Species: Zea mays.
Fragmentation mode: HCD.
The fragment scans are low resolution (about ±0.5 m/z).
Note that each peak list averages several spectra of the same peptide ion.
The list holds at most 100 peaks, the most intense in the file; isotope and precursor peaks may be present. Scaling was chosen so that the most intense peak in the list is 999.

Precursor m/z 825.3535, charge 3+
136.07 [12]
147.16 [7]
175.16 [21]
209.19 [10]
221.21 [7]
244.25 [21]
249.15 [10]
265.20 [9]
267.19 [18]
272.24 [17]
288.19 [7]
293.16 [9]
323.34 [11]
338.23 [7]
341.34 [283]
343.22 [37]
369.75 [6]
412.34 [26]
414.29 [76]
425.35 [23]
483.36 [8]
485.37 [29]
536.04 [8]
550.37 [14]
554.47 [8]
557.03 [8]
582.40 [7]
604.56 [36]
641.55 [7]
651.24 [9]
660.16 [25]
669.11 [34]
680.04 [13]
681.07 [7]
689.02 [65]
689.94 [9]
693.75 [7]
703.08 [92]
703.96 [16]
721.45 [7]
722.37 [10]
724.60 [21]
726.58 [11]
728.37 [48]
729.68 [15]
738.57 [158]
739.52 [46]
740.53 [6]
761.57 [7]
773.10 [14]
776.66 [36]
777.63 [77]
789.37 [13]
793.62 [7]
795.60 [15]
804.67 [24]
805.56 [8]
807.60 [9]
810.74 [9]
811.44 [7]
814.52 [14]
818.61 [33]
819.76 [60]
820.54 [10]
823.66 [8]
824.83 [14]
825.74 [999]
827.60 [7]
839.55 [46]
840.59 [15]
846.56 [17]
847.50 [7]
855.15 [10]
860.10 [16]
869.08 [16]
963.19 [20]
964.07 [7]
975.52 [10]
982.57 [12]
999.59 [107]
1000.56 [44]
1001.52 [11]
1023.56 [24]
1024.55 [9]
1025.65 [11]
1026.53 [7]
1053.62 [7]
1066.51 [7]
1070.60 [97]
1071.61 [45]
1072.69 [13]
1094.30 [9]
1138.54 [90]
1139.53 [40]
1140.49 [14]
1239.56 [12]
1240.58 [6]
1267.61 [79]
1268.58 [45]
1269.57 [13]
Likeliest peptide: YETRPTC[Carbamidomethyl]DDEHAC[Carbamidomethyl]TPSEHLR [0.99]
Mods: carbamidomethylation on C7 and carbamidomethylation on C13 | Elemental formula: C100H152N32O38S2 | Explained intensity: 36% | Residues the ladder does not order: Y1-E2, T3-R4, P5-D8, P15-S16, H18-L19
Fragment matches: [(175.16, "y1"), (425.35, "y3"), (554.47, "y4"), (839.55, "y7"), (999.59, "y8"), (1070.60, "y9"), (604.56, "y10++"), (669.11, "y11++"), (726.58, "y12++"), (963.19, "y16++"), (728.37, "y18+++"), (293.16, "b2"), (550.37, "b4"), (1023.56, "b8"), (1138.54, "b9"), (1267.61, "b10"), (703.08, "b11++"), (818.61, "b13++"), (869.08, "b14++"), (1025.65, "b17++"), (721.45, "y6-NH3"), (982.57, "y8-NH3"), (1053.62, "y9-NH3"), (265.20, "a2"), (738.57, "y6 or b12++"), (819.76, "precursor-H2O+++"), (840.59, "y7 M+1"), (1000.56, "y8 M+1"), (1024.55, "b8 M+1"), (1071.61, "y9 M+1"), (1139.53, "b9 M+1"), (1268.58, "b10 M+1")]